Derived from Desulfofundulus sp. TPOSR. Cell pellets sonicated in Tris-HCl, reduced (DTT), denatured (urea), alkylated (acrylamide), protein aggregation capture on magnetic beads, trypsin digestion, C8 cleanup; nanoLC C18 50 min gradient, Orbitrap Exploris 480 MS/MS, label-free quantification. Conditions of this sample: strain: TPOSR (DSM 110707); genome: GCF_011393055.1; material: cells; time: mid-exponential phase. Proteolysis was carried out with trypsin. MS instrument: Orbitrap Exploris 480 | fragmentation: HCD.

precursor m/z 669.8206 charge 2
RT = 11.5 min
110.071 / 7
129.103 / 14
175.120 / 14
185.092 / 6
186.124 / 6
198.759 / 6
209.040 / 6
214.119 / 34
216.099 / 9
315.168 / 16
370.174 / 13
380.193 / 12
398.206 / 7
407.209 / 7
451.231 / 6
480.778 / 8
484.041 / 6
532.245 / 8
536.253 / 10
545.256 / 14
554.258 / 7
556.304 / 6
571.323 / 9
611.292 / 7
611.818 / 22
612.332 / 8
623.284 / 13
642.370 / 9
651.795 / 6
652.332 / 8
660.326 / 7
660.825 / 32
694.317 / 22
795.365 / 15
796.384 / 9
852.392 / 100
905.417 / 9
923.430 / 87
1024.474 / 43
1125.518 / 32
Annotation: y(1) at 175.12, y(3) at 407.21, y(4) at 536.25, y(5) at 623.28, y(6) at 694.32, y(7) at 795.37, y(8) at 852.39, y(9) at 923.43, y(10) at 1024.47, y(11) at 1125.52, b(2) at 214.12, b(3) at 315.17, y(9)-H2O at 905.42, y(11)-H2O^2+ at 554.26, b(4)-H2O at 398.21, a(2) at 186.12, p-H2O^2+ at 660.83, internal NT at 216.10
Candidate peptides:
  VNTTAGTASEMTR, probability 99%
Elemental formula: C52H91N17O22S; Precursor mass error: +1.6 ppm; Cleavages seen: 10 of 12; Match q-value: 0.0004; Protein: Iron-containing alcohol dehydrogenase (GFC01_00315, A0A6N7IMC2); Measured neutral mass: 1337.627 Da; Specificity: one end was not made by the enzyme